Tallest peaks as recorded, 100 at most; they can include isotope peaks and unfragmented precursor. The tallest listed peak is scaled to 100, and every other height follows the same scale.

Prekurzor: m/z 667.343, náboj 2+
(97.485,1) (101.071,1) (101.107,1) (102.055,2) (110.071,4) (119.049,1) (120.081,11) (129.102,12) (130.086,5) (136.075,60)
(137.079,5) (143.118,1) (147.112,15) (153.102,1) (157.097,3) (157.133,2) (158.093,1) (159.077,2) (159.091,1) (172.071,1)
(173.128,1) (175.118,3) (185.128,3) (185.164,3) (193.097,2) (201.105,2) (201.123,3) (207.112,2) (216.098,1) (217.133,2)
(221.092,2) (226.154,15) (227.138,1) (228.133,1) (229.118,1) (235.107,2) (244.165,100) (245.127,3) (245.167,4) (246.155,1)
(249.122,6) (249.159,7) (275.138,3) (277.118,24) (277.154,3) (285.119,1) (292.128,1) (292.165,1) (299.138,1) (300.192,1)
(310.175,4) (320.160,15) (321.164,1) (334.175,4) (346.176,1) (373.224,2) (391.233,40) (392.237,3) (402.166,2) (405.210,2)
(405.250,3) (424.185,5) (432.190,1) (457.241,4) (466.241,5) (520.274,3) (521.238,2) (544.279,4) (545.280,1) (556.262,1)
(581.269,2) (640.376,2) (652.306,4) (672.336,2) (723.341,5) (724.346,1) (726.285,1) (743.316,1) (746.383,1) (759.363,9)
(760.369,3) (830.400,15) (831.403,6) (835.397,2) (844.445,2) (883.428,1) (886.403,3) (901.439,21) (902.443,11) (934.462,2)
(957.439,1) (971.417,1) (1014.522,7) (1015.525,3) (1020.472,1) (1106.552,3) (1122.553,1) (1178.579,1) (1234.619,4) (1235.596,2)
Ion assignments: Q immonium (101.07), K immonium (101.11), F immonium (120.08), a2 (129.10), y1-NH3 (130.09), Y immonium (136.08), Y immonium isotope (137.08), y1 (147.11), b2 (157.10), a3 (292.17), y2 (310.18), b3 (320.16), b3 isotope (321.16), internal GYL (334.18), internal GYLA (405.21), y3 (457.24), y4 (544.28), y4 isotope (545.28), y5 (672.34), y6 (759.36), y6 isotope (760.37), y7 (830.40), y7 isotope (831.40), y8-H2O (883.43), y8 (901.44), y8 isotope (902.44), y9 (1014.52), y9 isotope (1015.53), y11 (1234.62)
Suggested sequence: VGYLAASQSFYK
How sure: high, 99%
Elemental formula: C63H92N14O18 | Theoretical neutral mass: 1332.6714 Da | Matched intensity: 42% | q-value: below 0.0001

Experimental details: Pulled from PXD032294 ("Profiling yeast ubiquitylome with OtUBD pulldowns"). The sample is from Saccharomyces cerevisiae. Conditions of this sample: material: whole cell lysate, affinity pulldown eluate; medium: YPD; time: mid-exponential phase. The proteins were cleaved with trypsin. Data acquired on Q Exactive.